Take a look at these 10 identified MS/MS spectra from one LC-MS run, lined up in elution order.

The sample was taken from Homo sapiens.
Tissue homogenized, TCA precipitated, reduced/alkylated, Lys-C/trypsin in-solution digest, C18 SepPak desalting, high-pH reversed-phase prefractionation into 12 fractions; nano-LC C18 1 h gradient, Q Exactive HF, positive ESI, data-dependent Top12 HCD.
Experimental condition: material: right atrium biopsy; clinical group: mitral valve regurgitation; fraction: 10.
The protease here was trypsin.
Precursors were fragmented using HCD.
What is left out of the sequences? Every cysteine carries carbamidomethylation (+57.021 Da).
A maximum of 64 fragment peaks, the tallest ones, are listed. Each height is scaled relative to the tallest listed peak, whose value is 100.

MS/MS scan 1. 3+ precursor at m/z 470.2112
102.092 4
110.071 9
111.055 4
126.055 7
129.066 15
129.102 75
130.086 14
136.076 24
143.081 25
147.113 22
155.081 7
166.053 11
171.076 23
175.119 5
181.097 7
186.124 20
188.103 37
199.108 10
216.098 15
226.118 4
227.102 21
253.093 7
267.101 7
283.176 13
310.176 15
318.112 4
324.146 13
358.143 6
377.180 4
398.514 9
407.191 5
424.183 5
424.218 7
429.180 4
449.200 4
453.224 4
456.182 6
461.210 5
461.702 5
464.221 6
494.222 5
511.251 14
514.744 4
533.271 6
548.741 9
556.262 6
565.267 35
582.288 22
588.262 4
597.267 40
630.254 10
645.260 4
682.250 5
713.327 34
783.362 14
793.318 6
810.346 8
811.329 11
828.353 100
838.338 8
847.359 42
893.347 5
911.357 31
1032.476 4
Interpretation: NTPGKPM(ox)REDTM(ox)
Certainty: highly likely, 90%
Other possibilities: n/a
Calculated monoisotopic mass: 1407.6123 Da
Intensity explained: 28%
Bond coverage: 5 of 11
Measured neutral mass: 1407.612 Da
Order not shown by the fragments: N1-T2, G4-K5, P6-D10
Explained peaks:
- y7-CH4SO, 847.359
- y10++, 597.267
- a2, 188.103
- y10-CH4SO++, 565.267
- y7, 911.357
- b2, 216.098
- y1, 166.053
- y9++, 548.741
- y10+++, 398.514
- y2, 267.101
- y7++, 456.182
- y7-CH4SO++, 424.183
- y7-H2O, 893.347
- y10-H2O++, 588.262
- y9-CH4SO, 1032.476

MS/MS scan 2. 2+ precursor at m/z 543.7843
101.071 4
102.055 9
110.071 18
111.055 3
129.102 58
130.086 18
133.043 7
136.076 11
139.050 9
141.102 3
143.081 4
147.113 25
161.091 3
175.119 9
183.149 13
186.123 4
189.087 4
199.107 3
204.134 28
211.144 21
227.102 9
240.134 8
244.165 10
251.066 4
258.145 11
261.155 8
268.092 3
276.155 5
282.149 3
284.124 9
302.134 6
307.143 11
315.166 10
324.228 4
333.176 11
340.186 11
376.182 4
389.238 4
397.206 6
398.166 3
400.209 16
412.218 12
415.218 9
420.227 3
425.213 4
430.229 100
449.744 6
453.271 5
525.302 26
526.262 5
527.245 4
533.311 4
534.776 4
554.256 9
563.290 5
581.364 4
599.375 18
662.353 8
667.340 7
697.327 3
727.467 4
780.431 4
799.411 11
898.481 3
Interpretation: STVHEILCK
Certainty: almost certain, 99%
Other possibilities: n/a
Calculated monoisotopic mass: 1085.5539 Da
Intensity explained: 35%
Bond coverage: 7 of 8
Measured neutral mass: 1085.554 Da
Order not shown by the fragments: S1-T2
Explained peaks:
- y1-H2O, 129.102
- y1, 147.113
- y1-NH3, 130.086
- immonium H, 110.071
- y6++, 400.209
- y2, 307.143
- y6, 799.411
- b5, 554.256
- immonium E, 102.055
- y5, 662.353
- b6, 667.340
- immonium C(cam), 133.043
- y7++, 449.744
- a5, 526.262
- y4, 533.311
- b7, 780.431
- prec-H2O++, 534.776
- b4, 425.213
- b2, 189.087
- y3, 420.227
- y7, 898.481
- a2, 161.091

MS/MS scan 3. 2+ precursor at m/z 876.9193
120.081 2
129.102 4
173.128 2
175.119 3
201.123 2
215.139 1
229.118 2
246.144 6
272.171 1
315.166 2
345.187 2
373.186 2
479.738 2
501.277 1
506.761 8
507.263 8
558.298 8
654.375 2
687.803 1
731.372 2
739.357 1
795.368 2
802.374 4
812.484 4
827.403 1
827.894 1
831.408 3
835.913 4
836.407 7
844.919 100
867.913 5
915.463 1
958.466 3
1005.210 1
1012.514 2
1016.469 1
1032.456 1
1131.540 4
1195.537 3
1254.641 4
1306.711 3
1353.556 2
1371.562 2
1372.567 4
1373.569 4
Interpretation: KM(ox)GSIFDREDQASPR
Certainty: highly likely, 90%
Other possibilities: n/a
Calculated monoisotopic mass: 1751.8261 Da
Intensity explained: 62%
Bond coverage: 6 of 14
Measured neutral mass: 1751.824 Da
Order not shown by the fragments: K1-M2, G3-D7, E9-D10, Q11-S13
Explained peaks:
- prec-CH4SO++, 844.919
- y5, 558.298
- prec-H2O++, 867.913
- b10-CH4SO, 1131.540
- y7, 802.374
- y8, 958.466
- y1, 175.119
- b10, 1195.537
- b7, 795.368
- y8++, 479.738
- b7-CH4SO, 731.372
- immonium F, 120.081
- y13++, 739.357
- y2, 272.171

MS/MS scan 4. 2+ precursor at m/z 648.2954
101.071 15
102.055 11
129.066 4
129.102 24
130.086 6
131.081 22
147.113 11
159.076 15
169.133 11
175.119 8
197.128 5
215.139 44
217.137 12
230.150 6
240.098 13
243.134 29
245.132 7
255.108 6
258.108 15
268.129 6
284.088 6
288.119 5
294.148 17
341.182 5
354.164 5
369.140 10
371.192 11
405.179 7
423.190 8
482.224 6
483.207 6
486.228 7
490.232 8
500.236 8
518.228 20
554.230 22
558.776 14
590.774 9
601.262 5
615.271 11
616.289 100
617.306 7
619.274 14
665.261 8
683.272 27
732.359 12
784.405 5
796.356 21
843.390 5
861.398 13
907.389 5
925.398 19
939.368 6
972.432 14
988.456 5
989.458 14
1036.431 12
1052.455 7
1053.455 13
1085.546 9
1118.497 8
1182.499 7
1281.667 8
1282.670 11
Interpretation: IEQEIEMEM(ox)K
Certainty: almost certain, 99%
Other possibilities: n/a
Calculated monoisotopic mass: 1294.5785 Da
Intensity explained: 54%
Bond coverage: 9 of 9
Measured neutral mass: 1294.576 Da
Order not shown by the fragments: none
Explained peaks:
- a2, 215.139
- b2, 243.134
- y5, 683.272
- y1-H2O, 129.102
- y4, 554.230
- y6, 796.356
- y8-H2O++, 518.228
- y7, 925.398
- y2, 294.148
- immonium Q, 101.071
- y5-CH4SO, 619.274
- y8-CH4SO, 989.458
- y7-CH4SO, 861.398
- y8, 1053.455
- y8-NH3, 1036.431
- y6-CH4SO, 732.359
- immonium E, 102.055
- y1, 147.113
- b3, 371.192
- y5-H2O, 665.261
- b4, 500.236
- y4-CH4SO, 490.232
- y3, 423.190
- y9-CH4SO, 1118.497
- y3-H2O, 405.179
- y9, 1182.499
- y1-NH3, 130.086
- y2-CH4SO, 230.150
- b4-NH3, 483.207
- b4-H2O, 482.224
- y7-H2O, 907.389
- b3-NH3, 354.164

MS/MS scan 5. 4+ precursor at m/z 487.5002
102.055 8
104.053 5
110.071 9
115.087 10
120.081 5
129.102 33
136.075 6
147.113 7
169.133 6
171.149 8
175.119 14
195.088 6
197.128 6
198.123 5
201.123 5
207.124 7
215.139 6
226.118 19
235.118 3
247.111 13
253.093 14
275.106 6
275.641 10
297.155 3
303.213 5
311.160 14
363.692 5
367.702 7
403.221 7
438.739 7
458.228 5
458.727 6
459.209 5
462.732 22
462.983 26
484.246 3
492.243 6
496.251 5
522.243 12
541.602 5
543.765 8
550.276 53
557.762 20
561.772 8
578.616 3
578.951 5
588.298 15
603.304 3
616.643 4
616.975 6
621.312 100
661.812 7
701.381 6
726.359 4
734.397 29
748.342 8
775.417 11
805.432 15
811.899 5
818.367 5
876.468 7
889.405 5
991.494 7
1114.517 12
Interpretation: VPQATKAEMDAAIASCKR
Certainty: almost certain, 99%
Other possibilities: n/a
Calculated monoisotopic mass: 1945.9714 Da
Intensity explained: 60%
Bond coverage: 14 of 17
Measured neutral mass: 1945.972 Da
Order not shown by the fragments: A4-T5, A7-E8, S15-C16
Explained peaks:
- y5, 621.312
- y4, 550.276
- y6, 734.397
- y17++++ 13C, 462.983
- y17++++, 462.732
- internal PQ, 226.118
- y7, 805.432
- y5++, 311.160
- y1, 175.119
- y4++, 275.641
- immonium E, 102.055
- y10++, 561.772
- y7++, 403.221
- y8++, 438.739
- y8, 876.468
- y12++, 661.812
- y9, 991.494
- y6++, 367.702
- y17+++ 13C, 616.975
- a2, 169.133
- b2, 197.128
- immonium M, 104.053
- y2, 303.213
- internal PQ-CO, 198.123
- y15+++, 541.602
- y15++, 811.899
- y9++, 496.251
- y17+++, 616.643
- internal PQA, 297.155
- y13+++, 484.246
- y5-H2O, 603.304

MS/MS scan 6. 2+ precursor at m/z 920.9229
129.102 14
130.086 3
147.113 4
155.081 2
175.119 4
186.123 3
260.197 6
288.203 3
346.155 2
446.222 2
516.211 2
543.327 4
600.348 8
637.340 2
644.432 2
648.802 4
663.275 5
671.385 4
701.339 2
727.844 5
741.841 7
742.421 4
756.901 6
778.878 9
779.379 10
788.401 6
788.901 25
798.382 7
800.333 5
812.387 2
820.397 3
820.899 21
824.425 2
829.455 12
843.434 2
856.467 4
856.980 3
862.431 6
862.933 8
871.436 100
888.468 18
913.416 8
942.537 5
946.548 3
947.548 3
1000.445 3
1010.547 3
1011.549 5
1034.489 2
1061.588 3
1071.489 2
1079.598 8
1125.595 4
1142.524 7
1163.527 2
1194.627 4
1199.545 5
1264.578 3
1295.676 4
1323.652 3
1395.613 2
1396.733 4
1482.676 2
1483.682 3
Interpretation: TDKTMTELEIDM(ox)NQR
Certainty: highly likely, 90%
Other possibilities: n/a
Calculated monoisotopic mass: 1839.8343 Da
Intensity explained: 3%
Bond coverage: 5 of 14
Measured neutral mass: 1839.831 Da
Order not shown by the fragments: T1-T4, L8-Q14
Explained peaks:
- y1, 175.119
- y10, 1264.578
- y11, 1395.613
- y8, 1034.489
- b4, 446.222
- y9, 1163.527

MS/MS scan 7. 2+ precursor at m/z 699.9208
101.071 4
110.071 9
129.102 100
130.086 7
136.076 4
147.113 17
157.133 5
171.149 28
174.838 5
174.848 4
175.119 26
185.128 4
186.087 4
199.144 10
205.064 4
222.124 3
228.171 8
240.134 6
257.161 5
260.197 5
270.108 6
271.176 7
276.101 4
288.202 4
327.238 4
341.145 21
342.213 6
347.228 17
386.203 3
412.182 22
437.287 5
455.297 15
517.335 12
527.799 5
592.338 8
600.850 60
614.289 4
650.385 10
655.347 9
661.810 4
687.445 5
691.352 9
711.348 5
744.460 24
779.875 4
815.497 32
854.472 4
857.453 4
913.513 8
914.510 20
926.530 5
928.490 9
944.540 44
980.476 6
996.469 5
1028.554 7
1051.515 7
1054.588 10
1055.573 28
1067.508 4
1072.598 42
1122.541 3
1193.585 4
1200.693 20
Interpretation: VVKQEAGGLGISIK
Certainty: almost certain, 99%
Other possibilities: n/a
Calculated monoisotopic mass: 1397.8242 Da
Intensity explained: 68%
Bond coverage: 11 of 13
Measured neutral mass: 1397.827 Da
Order not shown by the fragments: G8-L9, G10-I11
Explained peaks:
- y1-H2O, 129.102
- y12++, 600.850
- y10, 944.540
- y11, 1072.598
- y9, 815.497
- a2, 171.149
- y11-NH3, 1055.573
- y8, 744.460
- y12, 1200.693
- y1, 147.113
- y3, 347.228
- b4, 455.297
- y5, 517.335
- y11-H2O, 1054.588
- b2, 199.144
- y13++, 650.385
- internal VK, 228.171
- y12-NH3++, 592.338
- y1-NH3, 130.086
- y7, 687.445
- y2, 260.197
- b4-H2O, 437.287
- y10-H2O, 926.530
- internal KQ, 257.161
- y11-H2O++, 527.799
- b3, 327.238
- immonium Q, 101.071
- internal AGG, 186.087
- internal KQE, 386.203

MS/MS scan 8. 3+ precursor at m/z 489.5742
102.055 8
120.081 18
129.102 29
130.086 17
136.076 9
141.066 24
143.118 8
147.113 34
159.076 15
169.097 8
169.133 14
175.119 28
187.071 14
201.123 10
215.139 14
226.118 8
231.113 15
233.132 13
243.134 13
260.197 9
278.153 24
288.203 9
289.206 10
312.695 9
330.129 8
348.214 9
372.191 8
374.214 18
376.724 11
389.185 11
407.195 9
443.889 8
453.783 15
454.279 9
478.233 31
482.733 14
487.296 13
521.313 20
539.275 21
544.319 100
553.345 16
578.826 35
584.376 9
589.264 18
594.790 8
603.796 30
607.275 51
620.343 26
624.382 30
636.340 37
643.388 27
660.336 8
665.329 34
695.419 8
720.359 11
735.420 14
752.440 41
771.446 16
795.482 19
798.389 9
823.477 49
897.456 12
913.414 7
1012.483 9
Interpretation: M(ox)LELFEQNRDR
Certainty: highly likely, 90%
Other possibilities: n/a
Calculated monoisotopic mass: 1465.6984 Da
Intensity explained: 12%
Bond coverage: 5 of 10
Measured neutral mass: 1465.701 Da
Order not shown by the fragments: F5-D10
Explained peaks:
- y9++, 603.796
- y1, 175.119
- y8++, 539.275
- immonium F, 120.081
- y7++, 482.733
- a2, 233.132
- immonium E, 102.055
- y9-H2O++, 594.790
- y10++, 660.336

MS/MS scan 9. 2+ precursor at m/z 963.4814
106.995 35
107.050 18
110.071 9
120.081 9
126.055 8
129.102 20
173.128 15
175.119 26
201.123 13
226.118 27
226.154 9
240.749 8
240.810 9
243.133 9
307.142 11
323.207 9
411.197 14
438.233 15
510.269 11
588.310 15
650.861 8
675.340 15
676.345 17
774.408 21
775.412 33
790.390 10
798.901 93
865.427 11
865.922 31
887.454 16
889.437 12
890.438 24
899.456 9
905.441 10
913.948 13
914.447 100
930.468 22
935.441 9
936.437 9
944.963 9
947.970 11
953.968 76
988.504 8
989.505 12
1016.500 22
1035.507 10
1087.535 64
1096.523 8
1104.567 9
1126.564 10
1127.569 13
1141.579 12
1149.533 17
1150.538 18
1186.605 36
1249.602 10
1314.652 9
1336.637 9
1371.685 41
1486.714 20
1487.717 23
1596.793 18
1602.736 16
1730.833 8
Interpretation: SLEPQGQVAEQEEAAALR
Certainty: almost certain, 99%
Other possibilities: n/a
Calculated monoisotopic mass: 1924.9490 Da
Intensity explained: 33%
Bond coverage: 9 of 17
Measured neutral mass: 1924.948 Da
Order not shown by the fragments: S1-L2, P4-Q5, Q11-L17
Explained peaks:
- y15++, 798.901
- y10, 1087.535
- y13, 1371.685
- y11, 1186.605
- y1, 175.119
- y9, 1016.500
- y15, 1596.793
- b11-NH3, 1150.538
- y8, 887.454
- a2, 173.128
- internal PQGQ, 411.197
- b2, 201.123
- internal PQGQV, 510.269
- y15-NH3++, 790.390
- y12, 1314.652

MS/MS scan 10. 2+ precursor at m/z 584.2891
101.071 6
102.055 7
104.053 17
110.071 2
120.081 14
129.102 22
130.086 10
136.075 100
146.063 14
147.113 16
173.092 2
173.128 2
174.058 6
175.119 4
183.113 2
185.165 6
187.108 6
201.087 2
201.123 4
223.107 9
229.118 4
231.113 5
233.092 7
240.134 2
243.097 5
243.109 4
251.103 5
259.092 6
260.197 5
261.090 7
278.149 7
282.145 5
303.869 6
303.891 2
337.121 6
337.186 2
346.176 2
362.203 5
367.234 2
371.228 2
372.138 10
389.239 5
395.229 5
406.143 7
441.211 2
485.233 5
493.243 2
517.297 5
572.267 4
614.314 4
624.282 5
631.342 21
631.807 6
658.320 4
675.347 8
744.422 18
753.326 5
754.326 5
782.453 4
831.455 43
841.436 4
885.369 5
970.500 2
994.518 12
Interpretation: (ac)-MYSLNQEIK
Certainty: almost certain, 99%
Other possibilities: n/a
Calculated monoisotopic mass: 1166.5642 Da
Intensity explained: 68%
Bond coverage: 8 of 8
Measured neutral mass: 1166.564 Da
Order not shown by the fragments: none
Explained peaks:
- immonium Y, 136.075
- y7, 831.455
- y1-H2O, 129.102
- y5, 631.342
- y6, 744.422
- immonium M, 104.053
- y1, 147.113
- a1, 146.063
- y8, 994.518
- y1-NH3, 130.086
- internal YS-CO, 223.107
- internal YS-H2O, 233.092
- b3-H2O, 406.143
- immonium E, 102.055
- b2, 337.121
- b1, 174.058
- immonium Q, 101.071
- y2, 260.197
- y3, 389.239
- y4, 517.297
- internal YS, 251.103
- internal LNQE, 485.233
- y5-NH3, 614.314
- internal SL, 201.123
- internal NQ, 243.109
- internal SL-H2O, 183.113
- y3-H2O, 371.228
- internal SL-CO, 173.128